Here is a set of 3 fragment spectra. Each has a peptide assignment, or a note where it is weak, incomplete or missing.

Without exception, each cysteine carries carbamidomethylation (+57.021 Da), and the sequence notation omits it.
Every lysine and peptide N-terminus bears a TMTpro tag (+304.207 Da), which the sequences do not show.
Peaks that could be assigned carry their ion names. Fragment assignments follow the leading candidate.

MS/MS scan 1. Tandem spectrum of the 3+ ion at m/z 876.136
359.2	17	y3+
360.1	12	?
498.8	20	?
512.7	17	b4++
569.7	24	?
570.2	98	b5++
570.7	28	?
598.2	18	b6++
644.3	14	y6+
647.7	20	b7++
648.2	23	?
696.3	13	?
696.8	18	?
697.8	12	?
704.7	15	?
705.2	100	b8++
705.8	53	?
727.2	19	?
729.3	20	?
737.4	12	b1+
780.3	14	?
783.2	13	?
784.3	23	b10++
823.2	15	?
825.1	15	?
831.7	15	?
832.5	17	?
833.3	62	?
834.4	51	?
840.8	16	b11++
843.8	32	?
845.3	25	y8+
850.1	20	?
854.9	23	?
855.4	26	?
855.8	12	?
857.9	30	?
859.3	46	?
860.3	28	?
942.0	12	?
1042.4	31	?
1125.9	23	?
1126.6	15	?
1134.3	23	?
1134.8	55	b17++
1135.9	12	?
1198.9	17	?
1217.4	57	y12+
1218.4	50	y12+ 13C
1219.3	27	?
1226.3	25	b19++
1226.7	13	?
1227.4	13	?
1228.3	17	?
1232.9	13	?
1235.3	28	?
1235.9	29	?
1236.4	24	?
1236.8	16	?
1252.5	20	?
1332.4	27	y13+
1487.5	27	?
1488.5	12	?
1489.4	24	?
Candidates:
* KGTENGVN[+0.9840]GTLTSNVADSPR [very likely, 90%]

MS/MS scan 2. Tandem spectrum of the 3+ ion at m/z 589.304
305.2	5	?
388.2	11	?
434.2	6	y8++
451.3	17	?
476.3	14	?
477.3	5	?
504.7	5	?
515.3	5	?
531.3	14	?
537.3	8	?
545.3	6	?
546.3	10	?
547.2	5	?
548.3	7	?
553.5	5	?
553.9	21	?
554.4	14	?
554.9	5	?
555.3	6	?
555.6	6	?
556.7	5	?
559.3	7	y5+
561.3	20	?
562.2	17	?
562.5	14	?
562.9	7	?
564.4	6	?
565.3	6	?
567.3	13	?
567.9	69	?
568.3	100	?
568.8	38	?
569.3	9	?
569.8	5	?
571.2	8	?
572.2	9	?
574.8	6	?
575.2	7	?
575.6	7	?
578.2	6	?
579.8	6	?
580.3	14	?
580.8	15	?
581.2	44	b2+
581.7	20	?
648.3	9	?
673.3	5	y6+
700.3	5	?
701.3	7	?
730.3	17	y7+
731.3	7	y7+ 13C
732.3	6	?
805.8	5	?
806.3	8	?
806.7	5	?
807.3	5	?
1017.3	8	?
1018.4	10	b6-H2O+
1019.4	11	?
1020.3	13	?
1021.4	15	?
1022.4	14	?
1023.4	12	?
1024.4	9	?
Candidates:
* YIGNM[+15.9949]HGNEVVGR [toss-up, 40%]

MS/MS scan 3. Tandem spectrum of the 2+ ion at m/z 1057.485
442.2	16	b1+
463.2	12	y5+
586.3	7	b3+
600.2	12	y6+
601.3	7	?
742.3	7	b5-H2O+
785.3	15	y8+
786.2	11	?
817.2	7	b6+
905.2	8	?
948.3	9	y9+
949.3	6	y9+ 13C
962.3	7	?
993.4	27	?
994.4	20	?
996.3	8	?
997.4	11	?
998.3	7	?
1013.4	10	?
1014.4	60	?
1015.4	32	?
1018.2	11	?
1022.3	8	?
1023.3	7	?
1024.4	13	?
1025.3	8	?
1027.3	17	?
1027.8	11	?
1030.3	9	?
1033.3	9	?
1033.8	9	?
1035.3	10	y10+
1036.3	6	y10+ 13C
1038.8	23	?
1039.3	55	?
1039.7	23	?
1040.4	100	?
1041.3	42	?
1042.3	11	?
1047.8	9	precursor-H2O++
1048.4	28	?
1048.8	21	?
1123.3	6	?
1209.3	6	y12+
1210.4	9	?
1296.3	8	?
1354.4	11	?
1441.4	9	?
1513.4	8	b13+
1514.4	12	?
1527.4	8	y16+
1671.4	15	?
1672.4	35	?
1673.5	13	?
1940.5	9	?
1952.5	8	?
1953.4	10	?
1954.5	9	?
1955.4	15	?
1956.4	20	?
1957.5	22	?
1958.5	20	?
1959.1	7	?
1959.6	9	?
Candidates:
* HGSSSGSSSSYGQHGSGSR as its M+1 isotope [very likely, 90%]

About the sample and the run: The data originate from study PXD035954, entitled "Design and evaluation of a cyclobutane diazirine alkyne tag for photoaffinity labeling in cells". Organism of origin: Homo sapiens. This study develops PALBOX, a cyclobutane diazirine alkyne photoaffinity tag with reduced pH-dependent labeling, and tests it on small molecule probes in human cells. Mass spectrometry was used to identify labeled proteins and to map probe binding sites, for example on cereblon. The digestion used trypsin. MS2 spectra: CID, acquired on Orbitrap Fusion Lumos. Expect fragment mass errors of up to 0.5 m/z.